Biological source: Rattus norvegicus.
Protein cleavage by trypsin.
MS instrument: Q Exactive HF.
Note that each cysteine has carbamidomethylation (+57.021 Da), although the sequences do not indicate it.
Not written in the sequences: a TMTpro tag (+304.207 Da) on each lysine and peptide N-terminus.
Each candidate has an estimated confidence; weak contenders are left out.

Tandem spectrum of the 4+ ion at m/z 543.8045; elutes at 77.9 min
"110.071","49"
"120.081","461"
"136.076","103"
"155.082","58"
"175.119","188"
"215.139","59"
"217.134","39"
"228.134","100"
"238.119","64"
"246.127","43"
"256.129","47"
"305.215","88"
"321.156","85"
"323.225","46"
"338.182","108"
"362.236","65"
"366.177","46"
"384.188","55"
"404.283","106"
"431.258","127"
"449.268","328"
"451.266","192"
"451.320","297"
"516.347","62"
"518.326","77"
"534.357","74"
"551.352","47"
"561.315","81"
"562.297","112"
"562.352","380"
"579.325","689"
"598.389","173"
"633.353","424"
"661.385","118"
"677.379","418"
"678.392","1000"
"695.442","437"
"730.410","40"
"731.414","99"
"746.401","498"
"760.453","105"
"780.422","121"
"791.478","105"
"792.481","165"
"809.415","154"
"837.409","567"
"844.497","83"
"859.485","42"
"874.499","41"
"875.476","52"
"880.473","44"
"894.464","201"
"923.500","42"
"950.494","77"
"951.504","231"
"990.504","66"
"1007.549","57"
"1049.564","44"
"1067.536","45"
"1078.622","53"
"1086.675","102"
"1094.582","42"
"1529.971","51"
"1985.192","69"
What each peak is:
y1 +K 451.320
y2 +F 598.389
y3 +P 695.442
y7 1078.622
b1 +V 404.283
b2 +N 518.326
b3 +D 633.353
b4 +F 780.422
b5 +N 894.464
b6 +L 1007.549
b7 +S 1094.582
PGT-H2O internal 238.119
PGT internal 256.129
PGTQ internal 384.188
immonium F 120.081
tag ion 305.215
First choice: VNDFNLSPGTQPFK
How sure: 99%
Runners-up: n/a
Mods: only the fixed ones
Explained intensity: 27%
Cleavages seen: 10 of 13
Source protein: Eukaryotic translation initiation factor 2A (Eif2a, A0A8I6GH40)
Residues: 217-230
Protein's organism: Rattus norvegicus
Residues whose order the peaks leave open: P8-Q11